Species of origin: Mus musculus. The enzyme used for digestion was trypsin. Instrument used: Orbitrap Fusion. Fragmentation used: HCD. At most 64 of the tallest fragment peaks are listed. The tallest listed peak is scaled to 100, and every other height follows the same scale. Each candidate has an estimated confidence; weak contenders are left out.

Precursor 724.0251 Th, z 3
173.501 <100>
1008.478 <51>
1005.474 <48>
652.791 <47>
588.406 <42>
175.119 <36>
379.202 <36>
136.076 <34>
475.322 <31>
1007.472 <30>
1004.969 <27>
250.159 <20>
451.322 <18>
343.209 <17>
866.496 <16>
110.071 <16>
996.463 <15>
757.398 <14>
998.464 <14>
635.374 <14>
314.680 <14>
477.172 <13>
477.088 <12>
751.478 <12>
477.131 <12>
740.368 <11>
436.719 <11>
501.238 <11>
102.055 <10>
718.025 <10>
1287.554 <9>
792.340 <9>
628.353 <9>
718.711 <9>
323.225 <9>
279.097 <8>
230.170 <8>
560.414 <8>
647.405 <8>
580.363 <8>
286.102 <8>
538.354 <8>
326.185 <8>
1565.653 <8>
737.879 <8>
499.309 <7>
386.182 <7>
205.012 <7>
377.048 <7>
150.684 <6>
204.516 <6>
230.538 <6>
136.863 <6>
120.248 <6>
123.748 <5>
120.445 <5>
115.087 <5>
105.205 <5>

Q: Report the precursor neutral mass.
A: 2169.053 Da [(m/z − 1.00728) × 3].

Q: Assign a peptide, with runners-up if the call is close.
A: [TMTpro]-GLLYDSSEEDEERPAR, probability 0.99

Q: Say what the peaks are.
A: {"175.119": "y1", "343.209": "y3", "499.309": "y4", "250.159": "y4(2+)", "628.353": "y5", "314.680": "y5(2+)", "757.398": "y6", "379.202": "y6(2+)", "436.719": "y7(2+)", "501.238": "y8(2+)", "652.791": "y11(2+)", "475.322": "b2", "588.406": "b3", "866.496": "b5", "326.185": "y3-17", "740.368": "y6-17", "1287.554": "y11-17", "1565.653": "y13-17", "560.414": "a3", "718.025": "parent-18(3+)", "279.097": "int YD", "102.055": "Imm-E", "136.076": "Imm-Y"}